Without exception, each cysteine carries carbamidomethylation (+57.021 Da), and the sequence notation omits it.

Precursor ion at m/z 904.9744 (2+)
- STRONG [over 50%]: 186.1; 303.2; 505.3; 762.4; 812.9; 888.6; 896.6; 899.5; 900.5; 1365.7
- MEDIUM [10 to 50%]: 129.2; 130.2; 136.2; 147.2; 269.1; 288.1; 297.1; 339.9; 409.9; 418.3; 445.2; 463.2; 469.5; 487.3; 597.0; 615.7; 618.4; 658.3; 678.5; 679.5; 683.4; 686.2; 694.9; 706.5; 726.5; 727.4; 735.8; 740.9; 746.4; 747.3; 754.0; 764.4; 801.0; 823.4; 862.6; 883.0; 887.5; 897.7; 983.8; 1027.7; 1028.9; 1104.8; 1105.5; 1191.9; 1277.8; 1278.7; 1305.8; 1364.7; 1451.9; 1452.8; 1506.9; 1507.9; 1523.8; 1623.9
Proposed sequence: GQTASSSYKPALLSN[+0.9840]GVK 99%
Mods: deamidation on N15
Formula: C78H129N21O28
Theoretical neutral mass: 1807.9316 Da
Share of listed intensity explained: 37%
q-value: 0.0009
Organism: Methylorubrum extorquens
Neutral mass: 1807.934 Da
Order taken from the database: G1-Q2, T3-A4, S7-Y8, P10-L12, G16-V17
Peak labels: 899.5 [y9+] | 812.9 [y16++] | 505.3 [y5+] | 303.2 [y3+] | 186.1 [b2+] | 269.1 [b3-H2O+] | 1277.8 [y12+] | 1027.7 [y10+] | 147.2 [y1+] | 618.4 [y6+] | 129.2 [y1-H2O+] | 487.3 [y5-H2O+] | 726.5 [y14++] | 1278.7 [y12+ 13C] | 764.4 [b8-H2O+] | 136.2 [immonium Y] | 445.2 [b5+] | 1364.7 [y13+] | 418.3 [y4+] | 1451.9 [y14+] | 754.0 [b15++] | 1623.9 [y16+]

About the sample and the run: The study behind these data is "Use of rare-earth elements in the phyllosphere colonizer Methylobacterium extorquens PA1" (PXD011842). Material from Methylorubrum extorquens PA1 was analysed. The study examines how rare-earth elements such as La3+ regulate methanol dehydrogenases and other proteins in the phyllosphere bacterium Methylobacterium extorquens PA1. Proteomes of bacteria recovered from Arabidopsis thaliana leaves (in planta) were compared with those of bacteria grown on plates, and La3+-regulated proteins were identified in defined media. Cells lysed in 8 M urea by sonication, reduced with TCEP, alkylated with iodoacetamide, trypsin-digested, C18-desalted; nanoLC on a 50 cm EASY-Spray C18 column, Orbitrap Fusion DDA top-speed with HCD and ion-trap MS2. Experimental condition: strain: PA1; material: bacterial cells. Digestion of the proteins employed trypsin. These are HCD spectra acquired on Orbitrap Fusion. Fragment tolerance: 0.5 m/z.